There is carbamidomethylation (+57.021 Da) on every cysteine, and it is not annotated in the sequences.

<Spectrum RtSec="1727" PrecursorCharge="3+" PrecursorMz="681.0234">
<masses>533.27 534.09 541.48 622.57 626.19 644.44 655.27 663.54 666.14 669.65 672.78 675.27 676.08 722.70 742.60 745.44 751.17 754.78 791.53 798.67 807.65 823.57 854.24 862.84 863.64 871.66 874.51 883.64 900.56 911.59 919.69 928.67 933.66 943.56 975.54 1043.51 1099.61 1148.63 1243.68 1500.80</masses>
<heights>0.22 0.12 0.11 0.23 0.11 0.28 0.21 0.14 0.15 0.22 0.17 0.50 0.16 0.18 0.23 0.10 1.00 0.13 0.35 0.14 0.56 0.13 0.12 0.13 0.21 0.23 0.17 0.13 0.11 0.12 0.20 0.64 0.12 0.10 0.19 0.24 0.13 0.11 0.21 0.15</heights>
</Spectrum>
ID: GKNQIGSLGSGNHFLEVQR
Probability: 99%
Also possible: none found
PTMs: none
Chemical formula: C87H141N29O28
Monoisotopic mass: 2040.0501 Da
Precursor error: -0.8 ppm
Explained intensity: 58%
Bond coverage: 8 of 18
Order not shown by the fragments: G1-N3, S7-L8, G9-S10, G11-H13, L15-R19
Assigned peaks:
644.44,y5
791.53,y6
1099.61,y9
1243.68,y11
622.57,y11^2+
722.70,y13^2+
1500.80,y14
751.17,y14^2+
807.65,y15^2+
871.66,y16^2+
626.19,b13^2+
911.59,y7-17
919.69,y17-18^2+
798.67,y15-18^2+ or b8
928.67,y17^2+ or y7
675.27,prec-18^3+

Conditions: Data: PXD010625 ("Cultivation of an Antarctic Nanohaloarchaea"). Sample conditions: run type: fraction series; organism: Candidatus Nanohaloarchaeum antarcticus with Halorubrum lacusprofundi (enrichment co-culture); material: cells (whole cell protein extract); extract: SDS-PAGE gel slice, in-gel trypsin digest; fraction: gel slice 52-95 kDa. The enzyme used for digestion was trypsin. The peptides were measured on Orbitrap Fusion Lumos. The fragment scans are low resolution (about ±0.5 m/z).